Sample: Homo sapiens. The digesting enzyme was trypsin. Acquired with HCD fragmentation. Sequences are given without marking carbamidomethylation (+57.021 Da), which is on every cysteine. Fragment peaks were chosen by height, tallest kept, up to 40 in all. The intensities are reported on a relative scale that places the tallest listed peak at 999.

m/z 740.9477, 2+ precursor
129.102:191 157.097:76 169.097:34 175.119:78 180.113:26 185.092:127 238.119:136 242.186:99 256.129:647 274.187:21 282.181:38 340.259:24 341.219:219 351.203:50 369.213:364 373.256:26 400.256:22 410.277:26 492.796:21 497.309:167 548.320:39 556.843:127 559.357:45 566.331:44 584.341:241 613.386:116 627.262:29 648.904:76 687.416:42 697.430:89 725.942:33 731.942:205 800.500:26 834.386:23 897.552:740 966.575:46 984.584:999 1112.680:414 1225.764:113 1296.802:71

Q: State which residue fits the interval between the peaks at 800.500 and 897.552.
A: Spacing 97.052 -> proline (P), residue mass 97.053.

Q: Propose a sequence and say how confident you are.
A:
#1 SPALKSPLQSVVVR [99%]

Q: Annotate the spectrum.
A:
175.12 y1
274.19 y2
373.26 y3
559.36 y5
687.42 y6
800.50 y7
897.55 y8
984.58 y9
492.80 y9 2+
1112.68 y10
556.84 y10 2+
1225.76 y11
613.39 y11 2+
1296.80 y12
648.90 y12 2+
697.43 y13 2+
185.09 b2
256.13 b3
369.21 b4
497.31 b5
584.34 b6
966.58 y9-H2O
238.12 b3-H2O
351.20 b4-H2O
566.33 b6-H2O
157.10 a2
341.22 a4
731.94 prec-H2O 2+
169.10 internal-PA
242.19 internal-LK
282.18 internal-PAL
400.26 internal-ALKS
410.28 internal-PALK

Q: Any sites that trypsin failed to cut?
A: After K5; 1 in total.

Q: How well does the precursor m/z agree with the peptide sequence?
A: The calculated value is m/z 740.9459, and the resulting error is +2.4 ppm.

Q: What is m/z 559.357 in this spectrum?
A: m/z 559.357 is labelled y5, which refers to the last 5 residues (SVVVR), charge 1+.